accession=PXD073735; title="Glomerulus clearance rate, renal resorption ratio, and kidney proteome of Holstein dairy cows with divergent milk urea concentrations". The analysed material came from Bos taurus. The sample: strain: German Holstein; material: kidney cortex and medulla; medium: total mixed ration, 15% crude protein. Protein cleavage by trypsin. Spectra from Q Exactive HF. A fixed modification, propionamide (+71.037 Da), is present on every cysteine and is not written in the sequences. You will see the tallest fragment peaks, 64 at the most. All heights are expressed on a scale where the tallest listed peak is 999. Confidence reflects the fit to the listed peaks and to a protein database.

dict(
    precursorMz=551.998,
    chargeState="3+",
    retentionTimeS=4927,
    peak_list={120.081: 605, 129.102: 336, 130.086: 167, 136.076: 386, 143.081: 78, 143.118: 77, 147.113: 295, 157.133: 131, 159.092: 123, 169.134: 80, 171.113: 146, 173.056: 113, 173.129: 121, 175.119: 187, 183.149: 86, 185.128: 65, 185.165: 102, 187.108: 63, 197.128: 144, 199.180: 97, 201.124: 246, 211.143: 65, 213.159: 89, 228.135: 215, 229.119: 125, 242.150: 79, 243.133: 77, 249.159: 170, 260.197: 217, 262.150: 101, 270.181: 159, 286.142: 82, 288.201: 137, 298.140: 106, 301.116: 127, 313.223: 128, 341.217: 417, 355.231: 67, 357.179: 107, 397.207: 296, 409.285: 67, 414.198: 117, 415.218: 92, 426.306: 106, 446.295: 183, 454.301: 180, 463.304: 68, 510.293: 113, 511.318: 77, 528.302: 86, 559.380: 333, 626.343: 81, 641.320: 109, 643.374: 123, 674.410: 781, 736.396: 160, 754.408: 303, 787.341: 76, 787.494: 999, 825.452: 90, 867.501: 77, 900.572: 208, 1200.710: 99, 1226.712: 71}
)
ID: IGVAIGDQILDLSVIK (99%)
Molecular formula: C75H132N18O23 | Monoisotopic mass: 1652.9713 Da | Share of listed intensity explained: 67% | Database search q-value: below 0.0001 | From protein: Fumarylacetoacetase (FAH, A5PKH3) | Taxon: Bos taurus | Neutral mass: 1652.972 Da | Order taken from the database: I1-G2, S13-V14
Labelled peaks: y1 at 147.113 | y2 at 260.197 | y4 at 446.295 | y5 at 559.380 | y6 at 674.410 | y7 at 787.494 | y8 at 900.572 | b2 at 171.113 | b3 at 270.181 | b4 at 341.217 | b5 at 454.301 | b6 at 511.318 | b7 at 626.343 | b8 at 754.408 | b9 at 867.501 | y1-H2O at 129.102 | y1-NH3 at 130.086 | b8-H2O at 736.396 | a2 at 143.118 | a4 at 313.223 | a5 at 426.306 | int AI-CO at 157.133 | int GD at 173.056 | int LS-CO at 173.129 | int AI at 185.128 | int VI-CO at 185.165 | int SV at 187.108 | int LS at 201.124 | int VI at 213.159 | int GVA at 228.135 | int LD at 229.119 | int QI at 242.150 | int IGD at 286.142 | int GDQ at 301.116 | int QIL at 355.231 | int DQI at 357.179 | int IGDQ at 414.198 | int DLSV at 415.218